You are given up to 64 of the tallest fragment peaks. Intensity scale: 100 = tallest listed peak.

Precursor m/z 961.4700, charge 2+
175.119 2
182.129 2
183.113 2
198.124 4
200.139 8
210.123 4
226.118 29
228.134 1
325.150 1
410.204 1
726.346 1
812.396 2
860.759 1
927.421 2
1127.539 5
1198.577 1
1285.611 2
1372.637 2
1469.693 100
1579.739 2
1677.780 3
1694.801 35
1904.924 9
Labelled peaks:
* 175.12 = y1
* 812.40 = y6
* 927.42 = y7
* 1127.54 = y9
* 1198.58 = y10
* 1285.61 = y11
* 1372.64 = y12
* 1469.69 = y13
* 1694.80 = y15
* 228.13 = b2
* 726.35 = y13-18^2
* 1579.74 = y14-18
* 1677.78 = y15-17
* 210.12 = b2-18
* 200.14 = a2
* 198.12 = PQ-28 internal
* 226.12 = PQ internal
* 410.20 = PQPS internal
Shortlist:
  QVPQPSSASLDEYTLMR [firm, 99%]
Chemical formula: C82H132N22O29S
Bond coverage: 9 of 16
Source protein: Insulin receptor substrate 2 (Irs2, P81122)
Location: 582-598
Taxon: Mus musculus
Stretches of unproven order: Q1-V2, P3-Q4, S9-L10, E12-M16

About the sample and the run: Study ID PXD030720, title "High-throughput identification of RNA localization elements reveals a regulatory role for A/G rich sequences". Taxon: Mus musculus. Experimental condition: material: RNA pull-down eluate from differentiated neuronal cell lysate; extract: desthiobiotinylated RNA affinity purification. The digesting enzyme was trypsin. Tandem mass spectra were obtained on Q Exactive HF. Peaks come from MaxQuant's processed lists, in which most multiply charged fragments are given as 1+.